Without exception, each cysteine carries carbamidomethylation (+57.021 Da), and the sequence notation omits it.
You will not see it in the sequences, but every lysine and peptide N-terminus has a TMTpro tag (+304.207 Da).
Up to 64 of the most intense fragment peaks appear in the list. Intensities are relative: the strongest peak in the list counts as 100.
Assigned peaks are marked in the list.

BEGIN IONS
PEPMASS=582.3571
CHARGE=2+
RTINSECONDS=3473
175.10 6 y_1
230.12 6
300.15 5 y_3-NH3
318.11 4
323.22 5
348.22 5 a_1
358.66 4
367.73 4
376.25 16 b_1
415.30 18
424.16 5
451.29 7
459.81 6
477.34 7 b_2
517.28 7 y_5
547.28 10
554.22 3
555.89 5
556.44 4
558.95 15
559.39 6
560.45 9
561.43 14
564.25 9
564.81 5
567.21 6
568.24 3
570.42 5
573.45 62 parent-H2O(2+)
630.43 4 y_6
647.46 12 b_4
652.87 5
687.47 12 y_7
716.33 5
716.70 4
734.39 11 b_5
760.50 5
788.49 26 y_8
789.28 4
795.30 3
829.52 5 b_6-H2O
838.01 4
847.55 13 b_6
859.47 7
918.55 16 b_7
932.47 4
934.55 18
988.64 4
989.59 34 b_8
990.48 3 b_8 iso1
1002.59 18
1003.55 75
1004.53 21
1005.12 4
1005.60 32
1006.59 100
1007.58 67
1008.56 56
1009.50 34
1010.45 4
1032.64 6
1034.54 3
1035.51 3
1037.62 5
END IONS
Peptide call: ATGLSLAAR 0.99
Calculated mass: 1162.6995 Da; Cleavages seen: 8 of 8; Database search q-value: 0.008; Observed mass: 1162.700 Da; Residues the ladder does not order: none

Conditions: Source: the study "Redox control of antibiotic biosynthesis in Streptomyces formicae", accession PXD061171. The biological material was derived from Streptomyces formicae. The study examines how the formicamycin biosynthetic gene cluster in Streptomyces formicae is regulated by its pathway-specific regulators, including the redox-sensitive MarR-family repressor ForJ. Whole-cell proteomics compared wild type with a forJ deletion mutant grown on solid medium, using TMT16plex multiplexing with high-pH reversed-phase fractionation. Experimental condition: material: whole-cell biomass; medium: SFM agar; time: 5 days growth. Protease: trypsin. Measured on Orbitrap Eclipse (CID). Low-resolution MS/MS; allow 0.5 m/z on fragment masses.